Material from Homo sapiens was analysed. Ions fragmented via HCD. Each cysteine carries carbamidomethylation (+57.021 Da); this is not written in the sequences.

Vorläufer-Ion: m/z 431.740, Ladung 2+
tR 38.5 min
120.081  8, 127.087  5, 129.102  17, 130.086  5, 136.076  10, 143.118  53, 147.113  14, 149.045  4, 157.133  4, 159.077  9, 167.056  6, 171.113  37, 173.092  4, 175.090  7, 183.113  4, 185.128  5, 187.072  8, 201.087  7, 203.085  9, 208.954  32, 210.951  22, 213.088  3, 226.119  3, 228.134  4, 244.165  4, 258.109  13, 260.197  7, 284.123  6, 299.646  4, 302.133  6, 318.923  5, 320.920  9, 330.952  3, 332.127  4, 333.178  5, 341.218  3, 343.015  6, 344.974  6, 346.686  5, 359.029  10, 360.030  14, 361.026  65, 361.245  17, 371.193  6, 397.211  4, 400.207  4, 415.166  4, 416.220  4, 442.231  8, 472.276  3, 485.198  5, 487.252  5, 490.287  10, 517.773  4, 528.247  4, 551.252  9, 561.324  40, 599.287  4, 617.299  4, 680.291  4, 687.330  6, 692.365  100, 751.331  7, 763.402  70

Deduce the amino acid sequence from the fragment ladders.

Precursor at m/z 431.740 and 2+, hence neutral mass 861.465 Da.

y series from the C-terminal end, starting value H2O + H+ (19.018):
y1 147.113: +128.095 = K
y2 260.197: +113.084 = L/I
y3 361.245: +101.048 = T
y4 490.287: +129.042 = E
y5 561.324: +71.037 = A
y6 692.365: +131.041 = M
y7 763.402: +71.037 = A
The whole peptide (MH+) lies 99.07 above the last y ion, matching V

The peptide comes out as VAMAETLK, calculated mass 861.463 Da. Note that the steps do not separate L from I.

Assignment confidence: high
Assigned peaks: 129.102 is y1-H2O, 130.086 is y1-NH3, 143.118 is a2, 147.113 is y1, 171.113 is b2, 173.092 is int. AE-CO, 175.090 is int. AM-CO, 201.087 is int. AE, 203.085 is int. AM, 260.197 is y2, 284.123 is int. AET-H2O, 302.133 is int. AET, 332.127 is int. MAE, 346.686 is y6 2+, 361.245 is y3, 472.276 is y4-H2O, 490.287 is y4, 561.324 is y5, 692.365 is y6, 763.402 is y7